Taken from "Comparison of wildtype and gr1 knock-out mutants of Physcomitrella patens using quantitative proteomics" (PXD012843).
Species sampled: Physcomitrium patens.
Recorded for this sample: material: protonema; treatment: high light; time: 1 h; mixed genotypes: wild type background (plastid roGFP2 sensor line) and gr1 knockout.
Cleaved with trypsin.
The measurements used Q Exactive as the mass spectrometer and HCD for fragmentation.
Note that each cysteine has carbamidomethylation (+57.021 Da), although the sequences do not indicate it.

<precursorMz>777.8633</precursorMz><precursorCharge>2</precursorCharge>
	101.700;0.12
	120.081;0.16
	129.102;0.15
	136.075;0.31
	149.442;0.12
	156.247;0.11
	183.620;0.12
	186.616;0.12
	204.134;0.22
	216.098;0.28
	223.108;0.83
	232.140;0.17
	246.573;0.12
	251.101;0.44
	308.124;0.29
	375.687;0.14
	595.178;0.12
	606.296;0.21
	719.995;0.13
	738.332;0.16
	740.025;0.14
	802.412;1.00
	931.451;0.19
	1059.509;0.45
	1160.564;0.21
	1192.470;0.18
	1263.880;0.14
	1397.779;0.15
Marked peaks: 606.30 is y5+, 802.41 is y7+, 931.45 is y8+, 1059.51 is y10+, 1160.56 is y11+, 251.10 is b2+, 308.12 is b3+, 129.10 is y1-H2O+, 223.11 is a2+, 136.08 is immonium Y
Leading candidate: SYGSTGAEPVAEQMK, probability 0.99
Modified residues: none | Formula: C65H103N17O25S | Monoisotopic mass: 1553.7032 Da | Intensity explained: 60% | Cleavages seen: 7 of 14 | From protein: argininosuccinate lyase (LOC112295280, A0A2K1J0X5) | Taxon: Physcomitrium patens | Observed mass: 1553.712 Da | Order taken from the database: S1-Y2, G6-A7, P9-V10, A11-K15